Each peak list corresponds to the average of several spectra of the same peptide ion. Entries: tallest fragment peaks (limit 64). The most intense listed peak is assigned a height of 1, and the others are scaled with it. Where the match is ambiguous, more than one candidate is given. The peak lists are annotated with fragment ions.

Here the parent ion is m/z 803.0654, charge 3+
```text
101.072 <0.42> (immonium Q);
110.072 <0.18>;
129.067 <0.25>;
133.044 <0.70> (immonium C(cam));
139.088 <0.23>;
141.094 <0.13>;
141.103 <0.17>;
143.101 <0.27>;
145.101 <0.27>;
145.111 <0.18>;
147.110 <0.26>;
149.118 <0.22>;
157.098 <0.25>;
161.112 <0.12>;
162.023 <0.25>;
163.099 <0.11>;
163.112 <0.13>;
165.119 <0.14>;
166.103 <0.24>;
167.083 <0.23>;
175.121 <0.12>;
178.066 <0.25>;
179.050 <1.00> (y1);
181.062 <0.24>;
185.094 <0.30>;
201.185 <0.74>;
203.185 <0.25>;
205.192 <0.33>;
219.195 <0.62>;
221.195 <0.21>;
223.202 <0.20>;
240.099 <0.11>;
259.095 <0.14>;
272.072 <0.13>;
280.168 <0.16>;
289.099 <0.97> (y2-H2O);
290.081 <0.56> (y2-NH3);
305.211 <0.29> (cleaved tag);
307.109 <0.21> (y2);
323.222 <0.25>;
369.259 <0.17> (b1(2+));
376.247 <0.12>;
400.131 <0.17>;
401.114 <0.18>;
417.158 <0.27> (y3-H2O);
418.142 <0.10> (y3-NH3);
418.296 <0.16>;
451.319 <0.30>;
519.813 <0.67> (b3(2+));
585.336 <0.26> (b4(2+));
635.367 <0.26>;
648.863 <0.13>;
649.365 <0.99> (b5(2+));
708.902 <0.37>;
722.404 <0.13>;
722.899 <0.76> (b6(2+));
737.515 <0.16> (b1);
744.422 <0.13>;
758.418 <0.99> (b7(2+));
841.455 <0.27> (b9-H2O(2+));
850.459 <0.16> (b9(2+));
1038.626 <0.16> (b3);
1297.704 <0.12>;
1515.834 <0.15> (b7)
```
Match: [iTRAQ8plex]-K[iTRAQ8plex]WDMQFAPSIC[Carbamidomethyl]QQC[Carbamidomethyl]
How sure: near certain
Calculated mass: 2406.1744 Da
Bonds covered: 9 of 13
From protein: NADH-quinone oxidoreductase subunit G (nuoG, P33602)
Taxon: Escherichia coli
Stretches of unproven order: W2-D3, P8-S9, I10-Q12

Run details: Material from Escherichia coli was analysed. The fragmentation method was HCD.